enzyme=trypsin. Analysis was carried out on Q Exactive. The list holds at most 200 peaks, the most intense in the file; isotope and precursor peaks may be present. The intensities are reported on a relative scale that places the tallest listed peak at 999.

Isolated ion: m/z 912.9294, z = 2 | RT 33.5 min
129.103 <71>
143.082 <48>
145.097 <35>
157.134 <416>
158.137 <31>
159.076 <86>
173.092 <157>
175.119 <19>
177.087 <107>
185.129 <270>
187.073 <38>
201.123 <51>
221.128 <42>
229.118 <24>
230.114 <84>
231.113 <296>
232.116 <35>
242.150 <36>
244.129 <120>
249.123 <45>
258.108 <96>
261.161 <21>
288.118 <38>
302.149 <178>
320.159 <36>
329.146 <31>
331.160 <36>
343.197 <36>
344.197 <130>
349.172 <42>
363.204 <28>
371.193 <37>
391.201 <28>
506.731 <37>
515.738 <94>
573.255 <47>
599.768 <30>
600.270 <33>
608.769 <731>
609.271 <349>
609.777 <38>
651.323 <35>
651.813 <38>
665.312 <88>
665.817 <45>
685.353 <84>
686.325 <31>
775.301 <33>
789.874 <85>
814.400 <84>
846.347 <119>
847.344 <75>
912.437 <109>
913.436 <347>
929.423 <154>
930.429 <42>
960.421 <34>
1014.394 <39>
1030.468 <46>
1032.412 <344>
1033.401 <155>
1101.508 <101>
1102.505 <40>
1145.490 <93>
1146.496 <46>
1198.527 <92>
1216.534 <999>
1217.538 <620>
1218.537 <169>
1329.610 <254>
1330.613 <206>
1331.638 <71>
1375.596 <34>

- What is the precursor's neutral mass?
  Result 1823.844 Da; calc: (m/z − 1.00728) × 2.

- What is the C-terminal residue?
  That is serine (S).

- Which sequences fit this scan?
  AIGEAKDEDTADIFTAAS
ID confidence: high, 99%

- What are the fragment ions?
  1216.534 b12
608.769 b12(2+)
1217.538 b12 M+1
157.134 a2
609.271 b12(2+) M+1
231.113 int(FT-H2O)
185.129 b2
1329.610 b13
1330.613 b13 M+1
302.149 int(FTA-H2O)
1218.537 b12 M+2
173.092 int(TA)
929.423 b9
244.129 int(KD)
177.087 y2
1101.508 b11
258.108 int(GEA)
515.738 b10(2+)
1198.527 b12-H2O
665.312 b13(2+)
159.076 y2-H2O
230.114 y3-H2O
814.400 b8
685.353 b7
201.123 int(DI-CO)
143.082 int(AA)
1030.468 b10
665.817 b13(2+) M+1
249.123 int(FT)
349.172 y4
221.128 int(FT-CO)
930.429 b9 M+1
1102.505 b11 M+1
187.073 int(GE)
288.118 int(DTA)
609.777 b12(2+) M+2
506.731 b10-H2O(2+)
371.193 b4
343.197 a4
331.160 y4-H2O
320.159 int(FTA)
242.150 b3
145.097 int(TA-CO)
232.116 int(FT-H2O) M+1
600.270 b12-H2O(2+) M+1
158.137 a2 M+1
599.768 b12-H2O(2+)
391.201 int(FTAA)
229.118 int(DI)
261.161 int(IF)

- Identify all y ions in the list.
  y2 and y4.

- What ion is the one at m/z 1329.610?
  That's b13 at m/z 1329.610, in other words the first 13 residues (AIGEAKDEDTADI), charge 1+.

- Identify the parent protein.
  DNA protection during starvation protein (dps, Q7CQV9, Salmonella typhimurium), residues 135 to 152 (other genes whose proteins hold it: 2).